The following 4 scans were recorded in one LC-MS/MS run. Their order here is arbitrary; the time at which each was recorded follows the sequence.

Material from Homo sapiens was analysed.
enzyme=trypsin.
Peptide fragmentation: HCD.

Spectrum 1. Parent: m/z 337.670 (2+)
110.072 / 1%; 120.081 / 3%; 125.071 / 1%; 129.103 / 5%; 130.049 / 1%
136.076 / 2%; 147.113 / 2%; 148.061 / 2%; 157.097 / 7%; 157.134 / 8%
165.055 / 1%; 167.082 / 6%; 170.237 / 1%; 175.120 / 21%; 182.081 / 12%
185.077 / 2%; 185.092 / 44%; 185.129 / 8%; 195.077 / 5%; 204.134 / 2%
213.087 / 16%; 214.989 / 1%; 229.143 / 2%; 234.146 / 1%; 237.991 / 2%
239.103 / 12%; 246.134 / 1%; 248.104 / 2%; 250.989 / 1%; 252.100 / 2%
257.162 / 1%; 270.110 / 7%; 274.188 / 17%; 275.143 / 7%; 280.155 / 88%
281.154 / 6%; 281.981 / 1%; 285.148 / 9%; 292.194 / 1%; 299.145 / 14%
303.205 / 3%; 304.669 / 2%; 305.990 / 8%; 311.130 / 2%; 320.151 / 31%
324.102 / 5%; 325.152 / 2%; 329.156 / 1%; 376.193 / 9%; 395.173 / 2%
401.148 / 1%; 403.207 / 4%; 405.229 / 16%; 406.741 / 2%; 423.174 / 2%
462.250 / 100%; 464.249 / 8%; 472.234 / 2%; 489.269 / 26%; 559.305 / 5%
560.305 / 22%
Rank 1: DPGMVR
Posterior probability: 98%
Fragment annotation:
* 175.120 = y1
* 274.188 = y2
* 405.229 = y3
* 462.250 = y4
* 559.305 = y5
* 280.155 = y5(2+)
* 213.087 = b2
* 270.110 = b3
* 401.148 = b4
* 257.162 = y2-17
* 195.077 = b2-18
* 252.100 = b3-18
* 185.092 = a2
* 329.156 = precursor-17(2+)
tR = 22.9 min

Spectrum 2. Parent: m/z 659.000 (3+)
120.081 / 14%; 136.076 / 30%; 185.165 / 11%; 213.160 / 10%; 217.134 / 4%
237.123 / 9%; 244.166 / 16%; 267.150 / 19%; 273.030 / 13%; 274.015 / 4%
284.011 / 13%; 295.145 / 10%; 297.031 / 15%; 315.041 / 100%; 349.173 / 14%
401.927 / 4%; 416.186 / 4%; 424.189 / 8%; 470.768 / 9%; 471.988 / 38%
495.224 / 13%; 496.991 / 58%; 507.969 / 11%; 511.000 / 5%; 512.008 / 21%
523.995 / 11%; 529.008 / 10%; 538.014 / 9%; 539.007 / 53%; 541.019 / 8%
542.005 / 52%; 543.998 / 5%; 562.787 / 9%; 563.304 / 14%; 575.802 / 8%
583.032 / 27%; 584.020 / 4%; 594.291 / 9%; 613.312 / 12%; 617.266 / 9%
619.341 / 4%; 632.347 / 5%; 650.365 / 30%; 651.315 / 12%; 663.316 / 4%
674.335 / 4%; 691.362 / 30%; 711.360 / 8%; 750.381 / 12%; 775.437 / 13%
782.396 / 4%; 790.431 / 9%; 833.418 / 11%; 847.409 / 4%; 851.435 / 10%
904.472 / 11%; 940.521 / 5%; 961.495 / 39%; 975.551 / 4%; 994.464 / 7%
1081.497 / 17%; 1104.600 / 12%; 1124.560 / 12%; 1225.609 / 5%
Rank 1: FFEAVGVTYGNVQTLSDK
Posterior probability: 99%
Fragment annotation:
* 349.173 = y3
* 563.304 = y5
* 691.362 = y6
* 790.431 = y7
* 904.472 = y8
* 961.495 = y9
* 1124.560 = y10
* 562.787 = y10(2+)
* 1225.609 = y11
* 613.312 = y11(2+)
* 295.145 = b2
* 424.189 = b3
* 495.224 = b4
* 594.291 = b5
* 651.315 = b6
* 750.381 = b7
* 851.435 = b8
* 674.335 = y6-17
* 833.418 = b8-18
* 267.150 = a2
* 120.081 = F immonium
* 136.076 = Y immonium
tR = 51.7 min

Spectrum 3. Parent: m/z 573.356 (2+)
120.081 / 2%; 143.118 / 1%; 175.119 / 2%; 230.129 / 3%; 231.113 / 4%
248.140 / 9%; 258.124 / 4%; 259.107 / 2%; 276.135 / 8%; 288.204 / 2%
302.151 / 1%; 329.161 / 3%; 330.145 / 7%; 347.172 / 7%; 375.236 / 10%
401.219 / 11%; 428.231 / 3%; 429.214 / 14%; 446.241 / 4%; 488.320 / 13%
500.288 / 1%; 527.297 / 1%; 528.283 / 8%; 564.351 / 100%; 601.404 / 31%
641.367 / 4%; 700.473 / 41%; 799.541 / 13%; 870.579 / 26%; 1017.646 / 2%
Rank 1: QFAVVLLSLR
Posterior probability: 99%
Fragment annotation:
* 175.119 = y1
* 288.204 = y2
* 375.236 = y3
* 488.320 = y4
* 601.404 = y5
* 700.473 = y6
* 799.541 = y7
* 870.579 = y8
* 1017.646 = y9
* 276.135 = b2
* 347.172 = b3
* 446.241 = b4
* 258.124 = b2-18
* 259.107 = b2-17
* 329.161 = b3-18
* 330.145 = b3-17
* 428.231 = b4-18
* 429.214 = b4-17
* 527.297 = b5-18
* 528.283 = b5-17
* 641.367 = b6-17
* 248.140 = a2
* 564.351 = precursor-18(2+)
* 120.081 = F immonium
tR = 63.8 min

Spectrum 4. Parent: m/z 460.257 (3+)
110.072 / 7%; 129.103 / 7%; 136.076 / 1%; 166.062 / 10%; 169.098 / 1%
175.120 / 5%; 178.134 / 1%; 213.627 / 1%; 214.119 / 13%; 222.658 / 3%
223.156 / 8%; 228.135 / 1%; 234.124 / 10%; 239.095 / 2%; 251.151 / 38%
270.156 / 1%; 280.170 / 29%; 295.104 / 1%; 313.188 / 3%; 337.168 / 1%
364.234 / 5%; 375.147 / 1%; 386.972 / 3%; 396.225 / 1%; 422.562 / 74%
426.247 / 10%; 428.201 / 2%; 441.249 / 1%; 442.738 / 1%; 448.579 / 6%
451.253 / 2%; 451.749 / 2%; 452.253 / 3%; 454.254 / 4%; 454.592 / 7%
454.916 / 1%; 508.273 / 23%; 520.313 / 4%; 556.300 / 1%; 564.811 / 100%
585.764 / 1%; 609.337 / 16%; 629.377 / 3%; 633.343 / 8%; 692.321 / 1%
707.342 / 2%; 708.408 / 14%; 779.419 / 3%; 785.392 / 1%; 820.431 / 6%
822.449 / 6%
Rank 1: LHLNVQDDRLR
Posterior probability: 99%
Fragment annotation:
* 175.120 = y1
* 222.658 = y3(2+)
* 280.170 = y4(2+)
* 451.253 = y7(2+)
* 508.273 = y8(2+)
* 564.811 = y9(2+)
* 633.343 = y10(2+)
* 422.562 = y10(3+)
* 251.151 = b2
* 364.234 = b3
* 820.431 = b7
* 785.392 = y6-17
* 442.738 = y7-17(2+)
* 556.300 = y9-17(2+)
* 223.156 = a2
* 454.254 = precursor-18(3+)
* 214.119 = internal-NV
* 228.135 = internal-LN
* 110.072 = H immonium
tR = 35.3 min